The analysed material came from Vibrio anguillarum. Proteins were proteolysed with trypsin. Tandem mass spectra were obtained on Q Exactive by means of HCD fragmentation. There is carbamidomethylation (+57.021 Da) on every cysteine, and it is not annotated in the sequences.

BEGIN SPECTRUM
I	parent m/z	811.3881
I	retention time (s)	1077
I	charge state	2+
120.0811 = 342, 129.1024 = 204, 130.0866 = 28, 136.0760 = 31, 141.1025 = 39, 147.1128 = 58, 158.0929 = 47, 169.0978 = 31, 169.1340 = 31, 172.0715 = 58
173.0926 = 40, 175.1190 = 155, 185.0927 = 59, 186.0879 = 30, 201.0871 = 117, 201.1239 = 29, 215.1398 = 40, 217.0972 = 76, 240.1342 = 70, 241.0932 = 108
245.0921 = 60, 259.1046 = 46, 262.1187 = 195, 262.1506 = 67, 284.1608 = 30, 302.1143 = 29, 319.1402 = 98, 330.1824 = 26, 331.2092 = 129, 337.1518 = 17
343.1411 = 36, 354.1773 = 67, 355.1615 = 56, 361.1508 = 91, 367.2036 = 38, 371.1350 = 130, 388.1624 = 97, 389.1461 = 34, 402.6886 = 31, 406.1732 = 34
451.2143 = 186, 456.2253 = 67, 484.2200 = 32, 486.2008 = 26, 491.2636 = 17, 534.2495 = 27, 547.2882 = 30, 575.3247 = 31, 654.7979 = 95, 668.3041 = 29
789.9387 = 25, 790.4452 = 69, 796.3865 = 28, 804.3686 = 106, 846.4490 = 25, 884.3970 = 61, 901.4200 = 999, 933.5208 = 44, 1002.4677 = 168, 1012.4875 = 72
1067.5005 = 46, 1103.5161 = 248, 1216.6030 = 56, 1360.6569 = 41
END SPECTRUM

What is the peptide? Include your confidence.
FNGSLTTPPCSEGVR
Estimated confidence: high, 99%

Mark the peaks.
y8 (901.4200) | F immonium (120.0811) | y10 (1103.5161) | b2 (262.1187) | y8++ (451.2143) | y9 (1002.4677) | y1 (175.1190) | y3 (331.2092) | int. NGS-H2O (241.0932) | y7 (804.3686) | b3 (319.1402) | b4-H2O (388.1624) | y8-NH3 (884.3970) | b2-NH3 (245.0921) | int. NG (172.0715) | y11 (1216.6030) | y1-NH3 (158.0929) | int. NGS (259.1046) | y13 (1360.6569) | int. LT (215.1398) | b4-NH3 (389.1461) | b4 (406.1732) | y7++ (402.6886) | y5 (547.2882) | int. SL (201.1239) | b3-NH3 (302.1143)

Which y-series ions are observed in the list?
y1, y3, y5, y7, y8, y9, y10, y11 and y13.

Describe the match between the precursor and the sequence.
Computed m/z 811.3856, giving +3.1 ppm error.

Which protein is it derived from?
Carbonic anhydrase (EAY46_13350, A0ABR9Z6H2), residues 184 to 198 (not unique: other genes encoding it, 4).